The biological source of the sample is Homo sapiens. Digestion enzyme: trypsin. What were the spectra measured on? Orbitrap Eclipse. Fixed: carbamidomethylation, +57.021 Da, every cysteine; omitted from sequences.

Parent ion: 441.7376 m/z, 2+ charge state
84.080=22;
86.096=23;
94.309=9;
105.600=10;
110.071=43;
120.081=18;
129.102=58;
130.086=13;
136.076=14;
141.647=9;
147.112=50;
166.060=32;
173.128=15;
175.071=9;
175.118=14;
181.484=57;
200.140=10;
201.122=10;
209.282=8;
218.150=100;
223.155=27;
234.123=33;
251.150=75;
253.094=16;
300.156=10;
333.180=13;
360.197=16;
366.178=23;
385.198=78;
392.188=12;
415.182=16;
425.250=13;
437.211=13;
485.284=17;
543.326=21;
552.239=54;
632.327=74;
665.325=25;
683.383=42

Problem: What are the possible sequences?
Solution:
1. LHDALDAK: 0.99

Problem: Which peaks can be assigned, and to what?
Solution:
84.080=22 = imm. K-NH3;
86.096=23 = imm. L/I;
94.309=9 = ?;
105.600=10 = ?;
110.071=43 = imm. H;
120.081=18 = ?;
129.102=58 = y1-H2O;
130.086=13 = y1-NH3;
136.076=14 = ?;
141.647=9 = ?;
147.112=50 = y1;
166.060=32 = ?;
173.128=15 = ?;
175.071=9 = ?;
175.118=14 = ?;
181.484=57 = ?;
200.140=10 = y2-H2O;
201.122=10 = y2-NH3;
209.282=8 = ?;
218.150=100 = y2;
223.155=27 = a2;
234.123=33 = ?;
251.150=75 = b2;
253.094=16 = internal HD;
300.156=10 = internal DAL;
333.180=13 = y3;
360.197=16 = ?;
366.178=23 = b3;
385.198=78 = y7++;
392.188=12 = ?;
415.182=16 = internal DALD;
425.250=13 = ?;
437.211=13 = b4;
485.284=17 = ?;
543.326=21 = ?;
552.239=54 = ?;
632.327=74 = y6;
665.325=25 = b6;
683.383=42 = ?

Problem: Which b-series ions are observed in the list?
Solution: b2, b3, b4 and b6.

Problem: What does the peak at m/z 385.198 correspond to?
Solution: At m/z 385.198 the ion is y7++, which denotes the last 7 residues (HDALDAK), charge 2+.

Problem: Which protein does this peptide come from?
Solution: Fumarate hydratase, mitochondrial (FH, P07954), residues 214 to 221.